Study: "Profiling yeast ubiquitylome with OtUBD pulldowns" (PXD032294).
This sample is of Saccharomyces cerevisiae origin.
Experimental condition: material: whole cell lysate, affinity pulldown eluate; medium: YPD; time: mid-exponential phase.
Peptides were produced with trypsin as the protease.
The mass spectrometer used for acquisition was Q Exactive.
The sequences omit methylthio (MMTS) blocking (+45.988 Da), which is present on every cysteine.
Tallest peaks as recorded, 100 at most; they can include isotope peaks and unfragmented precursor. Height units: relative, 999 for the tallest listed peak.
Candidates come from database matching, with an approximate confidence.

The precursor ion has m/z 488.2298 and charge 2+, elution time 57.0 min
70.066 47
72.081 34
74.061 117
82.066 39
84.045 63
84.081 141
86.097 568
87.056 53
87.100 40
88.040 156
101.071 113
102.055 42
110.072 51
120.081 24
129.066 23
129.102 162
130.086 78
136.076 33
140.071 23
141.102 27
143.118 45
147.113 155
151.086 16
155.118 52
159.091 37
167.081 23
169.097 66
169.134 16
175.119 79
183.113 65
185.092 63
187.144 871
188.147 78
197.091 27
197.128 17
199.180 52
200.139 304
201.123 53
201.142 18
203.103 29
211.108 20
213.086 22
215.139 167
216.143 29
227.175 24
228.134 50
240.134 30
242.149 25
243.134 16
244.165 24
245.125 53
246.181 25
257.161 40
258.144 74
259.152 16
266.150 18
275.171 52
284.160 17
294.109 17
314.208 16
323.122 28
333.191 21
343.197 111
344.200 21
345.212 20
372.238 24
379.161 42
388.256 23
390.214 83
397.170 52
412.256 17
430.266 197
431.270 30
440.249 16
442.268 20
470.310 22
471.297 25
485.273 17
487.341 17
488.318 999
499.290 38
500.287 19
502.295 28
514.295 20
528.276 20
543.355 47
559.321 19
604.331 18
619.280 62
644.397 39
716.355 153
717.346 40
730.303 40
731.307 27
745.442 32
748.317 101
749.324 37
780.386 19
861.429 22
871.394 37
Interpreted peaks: 147.11: y1, 333.19: y2, 390.21: y3, 619.28: y5, 748.32: y6, 228.13: b2, 129.10: y1-H2O, 130.09: y1-NH3, 211.11: b2-NH3, 87.06: a1, 200.14: a2, 84.05: imm. E-H2O, 84.08: imm. K-NH3, 86.10: imm. L/I, 88.04: imm. D, 102.06: imm. E, 159.09: imm. W, 87.10: imm. L/I 13C, 201.14: a2 13C, 749.32: y6 13C
ID: NLENDGWK
Posterior probability: 99%
Theoretical neutral mass: 974.4458 Da
Explained intensity: 30%
Taxon: Saccharomyces cerevisiae
Order taken from the database: N1-L2, N4-D5